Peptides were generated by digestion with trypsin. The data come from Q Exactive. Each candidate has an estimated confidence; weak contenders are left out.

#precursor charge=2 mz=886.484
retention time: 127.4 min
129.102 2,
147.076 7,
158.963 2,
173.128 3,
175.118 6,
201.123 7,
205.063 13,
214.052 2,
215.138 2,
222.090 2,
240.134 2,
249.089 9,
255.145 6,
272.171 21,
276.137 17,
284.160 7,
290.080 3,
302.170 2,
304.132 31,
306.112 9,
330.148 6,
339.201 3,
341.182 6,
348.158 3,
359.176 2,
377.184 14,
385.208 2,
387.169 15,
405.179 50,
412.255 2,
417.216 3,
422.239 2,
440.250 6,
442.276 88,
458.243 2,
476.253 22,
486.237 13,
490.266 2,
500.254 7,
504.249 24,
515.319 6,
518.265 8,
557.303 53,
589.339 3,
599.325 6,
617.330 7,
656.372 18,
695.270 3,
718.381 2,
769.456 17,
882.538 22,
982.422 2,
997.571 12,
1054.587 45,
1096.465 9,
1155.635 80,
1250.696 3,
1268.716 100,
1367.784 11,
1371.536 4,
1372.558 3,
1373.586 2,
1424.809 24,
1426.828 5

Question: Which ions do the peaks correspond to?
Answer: y1 = 175.118; y2 = 272.171; y4 = 442.276; y5 = 557.303; y6 = 656.372; y7 = 769.456; y8 = 882.538; y9 = 997.571; y10 = 1054.587; y11 = 1155.635; y12 = 1268.716; y13 = 1367.784; y14 = 1424.809; b2 = 201.123; b3 = 348.158; b4 = 405.179; b5 = 504.249; b6 = 617.330; b7 = 718.381; y2-NH3 = 255.145; b3-CH4SO = 284.160; b3-H2O = 330.148; b4-CH4SO = 341.182; b4-H2O = 387.169; b5-CH4SO = 440.250; b5-H2O = 486.237; b6-H2O = 599.325; a2 = 173.128; a4 = 377.184; a5 = 476.253; a6 = 589.339; internal-M[Oxidation]G = 205.063; internal-IT = 215.138; internal-TM[Oxidation] = 249.089; internal-M[Oxidation]GV = 304.132; internal-TM[Oxidation]G = 306.112; internal-LVDG = 385.208; internal-M[Oxidation]GVI = 417.216

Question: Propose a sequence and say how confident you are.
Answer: VTM[Oxidation]GVITGDILVDGIPR
Assignment confidence: very strong, 99%

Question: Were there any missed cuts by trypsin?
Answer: No, none.

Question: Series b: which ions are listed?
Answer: b2, b3, b4, b5, b6 and b7.

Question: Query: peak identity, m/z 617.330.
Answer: m/z 617.330: b6, the first 6 residues (VTMGVI), charge 1+.

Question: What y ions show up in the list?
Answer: y1, y2, y4, y5, y6, y7, y8, y9, y10, y11, y12, y13 and y14.